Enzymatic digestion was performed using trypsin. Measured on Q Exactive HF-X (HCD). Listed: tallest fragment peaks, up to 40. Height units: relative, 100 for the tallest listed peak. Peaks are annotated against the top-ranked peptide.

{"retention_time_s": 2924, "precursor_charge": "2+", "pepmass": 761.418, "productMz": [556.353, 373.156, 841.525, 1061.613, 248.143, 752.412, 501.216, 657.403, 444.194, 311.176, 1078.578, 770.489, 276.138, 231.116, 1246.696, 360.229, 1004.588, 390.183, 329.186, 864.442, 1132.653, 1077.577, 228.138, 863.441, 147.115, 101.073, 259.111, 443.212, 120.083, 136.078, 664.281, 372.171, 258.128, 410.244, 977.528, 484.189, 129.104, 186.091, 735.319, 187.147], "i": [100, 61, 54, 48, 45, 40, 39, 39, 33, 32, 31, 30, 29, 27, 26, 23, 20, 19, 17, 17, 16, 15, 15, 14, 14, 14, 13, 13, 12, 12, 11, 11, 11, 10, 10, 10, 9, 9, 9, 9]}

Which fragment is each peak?
147.115 y1, 360.229 y3, 556.353 y5, 657.403 y6, 770.489 y7, 841.525 y8, 1004.588 y9, 1061.613 y10, 1132.653 y11, 1246.696 y12, 276.138 b2, 390.183 b3, 129.104 y1-H2O, 258.128 b2-H2O, 259.111 b2-NH3, 372.171 b3-H2O, 373.156 b3-NH3, 443.212 b4-H2O, 444.194 b4-NH3, 501.216 b5-NH3, 664.281 b6-NH3, 735.319 b7-NH3, 101.073 a1, 248.143 a2, 752.412 p-H2O²⁺, 186.091 internal NA, 311.176 internal PVN, 410.244 internal PVNV, 120.083 immonium F, 136.078 immonium Y

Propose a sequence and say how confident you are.
QFNAGYALTPVNVK (99%)